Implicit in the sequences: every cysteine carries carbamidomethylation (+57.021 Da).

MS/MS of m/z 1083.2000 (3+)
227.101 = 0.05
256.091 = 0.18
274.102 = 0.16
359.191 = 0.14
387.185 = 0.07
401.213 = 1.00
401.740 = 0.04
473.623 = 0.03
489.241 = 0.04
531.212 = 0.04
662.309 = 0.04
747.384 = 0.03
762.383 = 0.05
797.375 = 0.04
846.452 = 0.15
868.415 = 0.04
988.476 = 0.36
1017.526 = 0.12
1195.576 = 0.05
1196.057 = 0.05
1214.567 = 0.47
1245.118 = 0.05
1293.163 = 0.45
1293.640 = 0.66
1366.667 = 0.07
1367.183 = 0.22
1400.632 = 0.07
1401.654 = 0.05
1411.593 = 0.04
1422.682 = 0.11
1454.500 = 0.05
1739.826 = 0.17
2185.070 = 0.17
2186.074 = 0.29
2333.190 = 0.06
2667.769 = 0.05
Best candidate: GTDIQFPVGAIHR[+0.9840]DPELWPEPEVFDPER, leaning, 75%
Peak identities: 227.101 (int(PE)); 256.091 (b3-H2O); 274.102 (b3); 359.191 (a4); 387.185 (b4); 401.213 (y3); 662.309 (b6); 762.383 (y6); 988.476 (y8); 1017.526 (b18(2+)); 1195.576 (y20(2+)); 1214.567 (y10); 1245.118 (y21(2+)); 1293.163 (b23(2+)); 1293.640 (y22(2+)); 1366.667 (b24(2+)); 1367.183 (y23(2+)); 1400.632 (y11); 1422.682 (y24-NH3(2+)); 1739.826 (y14)

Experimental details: Organism: Mytilus edulis. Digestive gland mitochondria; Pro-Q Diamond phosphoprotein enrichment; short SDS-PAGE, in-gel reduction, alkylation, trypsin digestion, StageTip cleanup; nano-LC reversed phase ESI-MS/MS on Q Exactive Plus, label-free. Recorded for this sample: material: digestive gland mitochondria; extract: phosphoprotein enrichment; treatment: hypoxia-reoxygenation (10 min anoxia, 15 min reoxygenation). Enzyme: trypsin.